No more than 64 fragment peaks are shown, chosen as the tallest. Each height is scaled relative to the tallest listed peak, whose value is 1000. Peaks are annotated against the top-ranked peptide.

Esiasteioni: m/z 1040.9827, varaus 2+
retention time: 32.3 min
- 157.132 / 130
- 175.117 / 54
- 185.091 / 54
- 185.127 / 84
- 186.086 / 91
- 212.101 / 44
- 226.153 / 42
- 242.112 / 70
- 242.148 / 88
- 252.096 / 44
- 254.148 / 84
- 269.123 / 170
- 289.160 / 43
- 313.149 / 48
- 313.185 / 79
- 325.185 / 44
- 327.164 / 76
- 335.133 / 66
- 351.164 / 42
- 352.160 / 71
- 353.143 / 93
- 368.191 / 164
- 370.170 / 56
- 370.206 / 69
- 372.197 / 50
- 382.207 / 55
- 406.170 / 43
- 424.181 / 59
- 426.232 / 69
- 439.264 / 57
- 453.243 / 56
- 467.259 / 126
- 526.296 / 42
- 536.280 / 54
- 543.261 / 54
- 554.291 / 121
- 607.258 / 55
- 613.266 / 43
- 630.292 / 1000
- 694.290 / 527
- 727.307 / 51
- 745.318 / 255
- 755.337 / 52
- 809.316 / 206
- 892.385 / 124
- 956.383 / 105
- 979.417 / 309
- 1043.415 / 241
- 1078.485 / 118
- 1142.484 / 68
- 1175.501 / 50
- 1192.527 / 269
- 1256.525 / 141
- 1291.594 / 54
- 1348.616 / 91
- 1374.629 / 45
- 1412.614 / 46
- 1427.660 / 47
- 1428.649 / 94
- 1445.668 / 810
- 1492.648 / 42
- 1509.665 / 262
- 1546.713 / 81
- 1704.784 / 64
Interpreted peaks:
157.132: a2
175.117: y1
185.127: b2
254.148: internal-PGV
289.160: y2
313.185: b3
368.191: internal-PGVN
370.206: b4
372.197: y3-CH4SO
453.243: b5-H2O
467.259: internal-PGVNV
543.261: y5-CH4SO
554.291: b6-H2O
607.258: y5
630.292: y6-CH4SO
694.290: y6
745.318: y7-CH4SO
755.337: y14(2+)
809.316: y7
892.385: y8-CH4SO
956.383: y8
979.417: y9-CH4SO
1043.415: y9
1078.485: y10-CH4SO
1142.484: y10
1192.527: y11-CH4SO
1256.525: y11
1291.594: y12-CH4SO
1348.616: y13-CH4SO
1412.614: y13
1445.668: y14-CH4SO
1492.648: y14-NH3
1509.665: y14
1546.713: y15-CH4SO
1704.784: y17-CH4SO
Possible sequences:
  ALQGTTPGVNVSFN[+0.9840]SGNM[+15.9949]NR [0.99]
Mods: deamidation on N14 and oxidation on M18; Elemental formula: C85H137N27O32S; Mass error: -6.5 ppm; Cleavages seen: 14 of 19; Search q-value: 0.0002; From protein: SusC-like TonB-dependent receptor (Fjoh_4814, A5FAF5); Position in protein: 140-159; Protein's organism: Flavobacterium johnsoniae; Measured neutral mass: 2079.951 Da

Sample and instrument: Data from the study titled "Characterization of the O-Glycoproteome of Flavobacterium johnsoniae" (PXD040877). The sample material stems from Flavobacterium johnsoniae UW101. Proteolytic enzyme: trypsin. The instrument was Orbitrap Fusion Lumos.